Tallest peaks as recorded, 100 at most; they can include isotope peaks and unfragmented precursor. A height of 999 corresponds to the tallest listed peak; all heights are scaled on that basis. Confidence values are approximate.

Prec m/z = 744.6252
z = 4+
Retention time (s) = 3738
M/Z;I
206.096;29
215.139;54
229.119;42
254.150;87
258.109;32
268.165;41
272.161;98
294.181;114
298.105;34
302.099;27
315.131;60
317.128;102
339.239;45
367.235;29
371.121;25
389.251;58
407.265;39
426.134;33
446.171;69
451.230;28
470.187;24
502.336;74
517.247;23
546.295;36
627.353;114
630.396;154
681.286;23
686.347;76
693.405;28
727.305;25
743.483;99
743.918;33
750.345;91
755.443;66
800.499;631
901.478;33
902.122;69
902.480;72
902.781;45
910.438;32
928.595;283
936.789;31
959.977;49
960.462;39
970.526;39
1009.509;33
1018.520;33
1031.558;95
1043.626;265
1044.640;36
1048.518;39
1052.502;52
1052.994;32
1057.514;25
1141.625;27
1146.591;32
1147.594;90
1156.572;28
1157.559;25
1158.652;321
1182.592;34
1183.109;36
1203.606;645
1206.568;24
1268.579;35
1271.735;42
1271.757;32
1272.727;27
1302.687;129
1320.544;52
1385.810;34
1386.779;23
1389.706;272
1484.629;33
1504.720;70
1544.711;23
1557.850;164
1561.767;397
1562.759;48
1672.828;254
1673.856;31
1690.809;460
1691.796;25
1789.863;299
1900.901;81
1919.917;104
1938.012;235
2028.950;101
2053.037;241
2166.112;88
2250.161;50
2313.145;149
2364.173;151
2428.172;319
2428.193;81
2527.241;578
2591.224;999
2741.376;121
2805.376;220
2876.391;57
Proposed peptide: VATLYDM(ox)IDHQDATNLDDKGLQLTIR (99%)
Elemental formula: C127H207N35O45S | Theoretical neutral mass: 2974.4706 Da | Cleavages seen: 18 of 25 | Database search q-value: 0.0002 | Source protein: Thioredoxin peroxidase (PRX1, Q5A5A0) | Protein positions: 128-153 | Measured neutral mass: 2974.472 Da | Residues whose order the peaks leave open: H10-D12, A13-N15, G20-L21, T24-R26
Peak identities:
2591.224 → y22
800.499 → y7
2527.241 → y22-CH4SO
1158.652 → y10
2428.172 → y21
928.595 → y8
1043.626 → y9
2053.037 → y18
1938.012 → y17
2805.376 → y24
1557.850 → y14
630.396 → y5
2364.173 → y21-CH4SO
2313.145 → y20
2741.376 → y24-CH4SO
272.161 → b3
2166.112 → y19
254.150 → b3-H2O
502.336 → y4
902.122 → y23+++
315.131 → QDA internal
389.251 → y3
2876.391 → y25
215.139 → TL internal
1271.735 → y11
229.119 → ID internal
426.134 → YDM(ox) internal
1018.520 → y18-NH3++
367.235 → b4-H2O
1141.625 → y10-NH3

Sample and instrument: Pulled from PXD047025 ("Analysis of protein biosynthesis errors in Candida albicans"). The sample analysed here came from Candida albicans. Sample details: strain: T0; genotype: wild type; material: cells; medium: YPD; time: exponential phase (OD 1.0-1.5). Digestion: trypsin. These spectra were measured on Q Exactive.